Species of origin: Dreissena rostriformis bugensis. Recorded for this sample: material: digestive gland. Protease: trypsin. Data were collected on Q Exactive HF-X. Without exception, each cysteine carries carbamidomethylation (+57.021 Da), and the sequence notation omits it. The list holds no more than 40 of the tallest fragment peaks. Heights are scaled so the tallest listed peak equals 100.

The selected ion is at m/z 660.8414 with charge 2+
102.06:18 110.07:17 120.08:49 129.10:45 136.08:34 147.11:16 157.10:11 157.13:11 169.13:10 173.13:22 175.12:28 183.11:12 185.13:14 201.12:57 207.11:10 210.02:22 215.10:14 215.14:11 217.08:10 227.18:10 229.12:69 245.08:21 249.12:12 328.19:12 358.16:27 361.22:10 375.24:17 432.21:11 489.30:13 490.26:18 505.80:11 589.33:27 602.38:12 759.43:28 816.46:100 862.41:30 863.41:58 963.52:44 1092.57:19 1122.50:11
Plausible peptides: {"LDEFGGLVDTVR": "99%"}
PTMs: none
Molecular formula: C58H93N15O20
Calculated monoisotopic mass: 1319.6721 Da
Mass error: -2.9 ppm
Share of listed intensity explained: 58%
Cleavages seen: 8 of 11
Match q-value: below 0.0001
Protein: Biogenesis of lysosome-related organelles complex 1 subunit 4 (DPMN_173331, A0A9D4E3W8)
Residues the ladder does not order: L1-D2, G6-L7, T10-V11
Labelled peaks:
immonium E 102.06
immonium F 120.08
y1 175.12
a2 201.12
internal VD 215.10
internal DT 217.08
b2 229.12
internal DE 245.08
internal LVD 328.19
b3 358.16
y3 375.24
y4 490.26
y5 589.33
y7 759.43
y8 816.46
y9 963.52
y10 1092.57